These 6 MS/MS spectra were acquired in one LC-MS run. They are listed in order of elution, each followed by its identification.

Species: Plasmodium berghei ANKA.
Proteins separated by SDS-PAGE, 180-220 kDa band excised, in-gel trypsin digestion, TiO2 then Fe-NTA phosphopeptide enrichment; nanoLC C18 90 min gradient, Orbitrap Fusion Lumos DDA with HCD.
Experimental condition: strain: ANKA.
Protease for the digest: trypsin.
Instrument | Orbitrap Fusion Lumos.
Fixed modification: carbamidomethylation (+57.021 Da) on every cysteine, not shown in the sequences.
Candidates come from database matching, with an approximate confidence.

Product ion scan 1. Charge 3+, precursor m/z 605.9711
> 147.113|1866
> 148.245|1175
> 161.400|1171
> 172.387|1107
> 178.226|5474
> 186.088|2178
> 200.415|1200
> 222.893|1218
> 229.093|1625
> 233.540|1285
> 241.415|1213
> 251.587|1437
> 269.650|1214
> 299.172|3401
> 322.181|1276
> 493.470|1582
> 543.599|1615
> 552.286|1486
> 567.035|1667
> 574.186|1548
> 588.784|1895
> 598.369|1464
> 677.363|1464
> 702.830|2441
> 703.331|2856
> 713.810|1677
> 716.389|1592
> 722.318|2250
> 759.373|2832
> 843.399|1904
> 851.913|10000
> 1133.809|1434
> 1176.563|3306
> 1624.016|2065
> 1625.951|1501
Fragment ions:
147.113,y1+
1176.563,y10+
588.784,y10++
702.830,y12++
759.373,y13++
851.913,y15++
299.172,b3+
722.318,b13++
843.399,y15-NH3++
713.810,b13-NH3++
186.088,GQ internal
229.093,NN internal
703.331,y12++ iso1
Possible sequences: {"IGQINNPDHHDDSLIK": 0.90}
PTMs: none; Share of listed intensity explained: 52%; Cleavages seen: 6 of 15; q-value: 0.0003

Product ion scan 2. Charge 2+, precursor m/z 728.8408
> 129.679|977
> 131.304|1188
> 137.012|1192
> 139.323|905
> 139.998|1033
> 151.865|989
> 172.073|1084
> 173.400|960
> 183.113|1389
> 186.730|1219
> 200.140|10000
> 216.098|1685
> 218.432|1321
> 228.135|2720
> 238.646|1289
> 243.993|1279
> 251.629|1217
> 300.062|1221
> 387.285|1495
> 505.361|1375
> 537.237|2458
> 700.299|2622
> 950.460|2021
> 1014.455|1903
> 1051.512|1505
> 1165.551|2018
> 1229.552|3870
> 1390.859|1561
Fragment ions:
537.237,y4+
700.299,y5+
1014.455,y8+
1229.552,y10+
228.135,b2+
950.460,y8-CH4SO+
1051.512,y9-CH4SO+
1165.551,y10-CH4SO+
200.140,a2+
216.098,NT internal
Possible sequences: {"NLNTSNIYNEM[Oxidation]K": 0.90}
PTMs: oxidation on M11; Share of listed intensity explained: 59%; Cleavages seen: 4 of 11; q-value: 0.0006

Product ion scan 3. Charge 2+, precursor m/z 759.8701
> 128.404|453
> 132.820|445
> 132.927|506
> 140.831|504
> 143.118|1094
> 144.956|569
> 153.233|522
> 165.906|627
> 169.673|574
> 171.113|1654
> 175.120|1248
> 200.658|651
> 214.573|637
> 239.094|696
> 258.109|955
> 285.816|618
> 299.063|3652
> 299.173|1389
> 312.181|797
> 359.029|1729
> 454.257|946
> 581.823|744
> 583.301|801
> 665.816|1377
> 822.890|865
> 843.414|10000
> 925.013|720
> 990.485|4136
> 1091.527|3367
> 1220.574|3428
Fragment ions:
175.120,y1+
312.181,y2+
454.257,y4+
583.301,y5+
843.414,y7+
990.485,y8+
1091.527,y9+
1220.574,y10+
171.113,b2+
299.173,b3+
665.816,y11-H2O++
143.118,a2+
258.109,QE internal
Possible sequences: {"AVQETFPYEAAHR": 0.99}
PTMs: none; Share of listed intensity explained: 68%; Cleavages seen: 9 of 12; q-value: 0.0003

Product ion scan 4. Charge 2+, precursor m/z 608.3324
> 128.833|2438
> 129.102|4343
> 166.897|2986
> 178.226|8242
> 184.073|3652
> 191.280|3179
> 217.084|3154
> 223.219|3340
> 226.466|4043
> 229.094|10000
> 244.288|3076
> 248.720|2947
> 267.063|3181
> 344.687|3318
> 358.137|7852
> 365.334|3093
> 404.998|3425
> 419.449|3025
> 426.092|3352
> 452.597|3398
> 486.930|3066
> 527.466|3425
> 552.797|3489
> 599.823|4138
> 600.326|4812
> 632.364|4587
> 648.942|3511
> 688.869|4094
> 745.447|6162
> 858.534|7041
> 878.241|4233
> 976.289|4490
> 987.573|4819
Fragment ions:
632.364,y5+
745.447,y6+
858.534,y7+
987.573,y8+
229.094,b2+
358.137,b3+
129.102,y1-H2O+
599.823,p-NH3++
600.326,p-NH3++ iso1
Possible sequences: {"NNELLDLEKK": 0.90}
PTMs: none; Share of listed intensity explained: 38%; Cleavages seen: 4 of 9; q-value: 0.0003

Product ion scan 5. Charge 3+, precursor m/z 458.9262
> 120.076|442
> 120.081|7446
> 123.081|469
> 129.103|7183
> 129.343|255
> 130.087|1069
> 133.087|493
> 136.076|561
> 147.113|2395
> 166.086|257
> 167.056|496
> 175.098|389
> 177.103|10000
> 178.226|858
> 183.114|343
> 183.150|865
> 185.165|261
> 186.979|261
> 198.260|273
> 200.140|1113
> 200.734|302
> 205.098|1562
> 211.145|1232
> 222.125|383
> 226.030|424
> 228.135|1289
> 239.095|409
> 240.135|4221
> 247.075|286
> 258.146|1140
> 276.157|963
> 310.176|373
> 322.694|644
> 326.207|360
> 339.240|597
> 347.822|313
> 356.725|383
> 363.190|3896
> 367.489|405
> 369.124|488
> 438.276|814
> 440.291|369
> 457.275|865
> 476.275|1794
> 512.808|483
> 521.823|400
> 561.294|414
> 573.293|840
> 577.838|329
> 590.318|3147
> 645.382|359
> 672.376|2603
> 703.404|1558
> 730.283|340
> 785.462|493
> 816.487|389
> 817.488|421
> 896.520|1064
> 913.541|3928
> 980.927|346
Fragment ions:
147.113,y1+
276.157,y2+
363.190,y3+
476.275,y4+
590.318,y5+
703.404,y6+
816.487,y7+
913.541,y8+
457.275,y8++
205.098,b2+
672.376,b6+
785.462,b7+
129.103,y1-H2O+
130.087,y1-NH3+
258.146,y2-H2O+
573.293,y5-NH3+
896.520,y8-NH3+
512.808,y9-NH3++
177.103,a2+
183.150,PL-CO internal
200.140,LN-CO internal
211.145,PL internal
228.135,LN internal
339.240,KPL internal
438.276,PLLN internal
120.081,F immonium
Possible sequences: {"GFEKPLLNISEK": 0.99}
PTMs: none; Share of listed intensity explained: 77%; Cleavages seen: 9 of 11; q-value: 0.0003

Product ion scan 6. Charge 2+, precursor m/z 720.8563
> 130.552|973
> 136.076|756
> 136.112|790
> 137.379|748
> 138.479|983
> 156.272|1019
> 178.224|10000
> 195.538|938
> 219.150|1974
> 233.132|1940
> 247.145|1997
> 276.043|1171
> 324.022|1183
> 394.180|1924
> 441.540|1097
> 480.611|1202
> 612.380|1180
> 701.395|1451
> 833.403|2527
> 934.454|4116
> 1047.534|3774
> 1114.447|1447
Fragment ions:
833.403,y8+
934.454,y9+
1047.534,y10+
247.145,b2+
394.180,b3+
219.150,a2+
Possible sequences: {"VFM[Oxidation]ITGDNIDTAK": 0.90}
PTMs: oxidation on M3; Share of listed intensity explained: 38%; Cleavages seen: 4 of 12; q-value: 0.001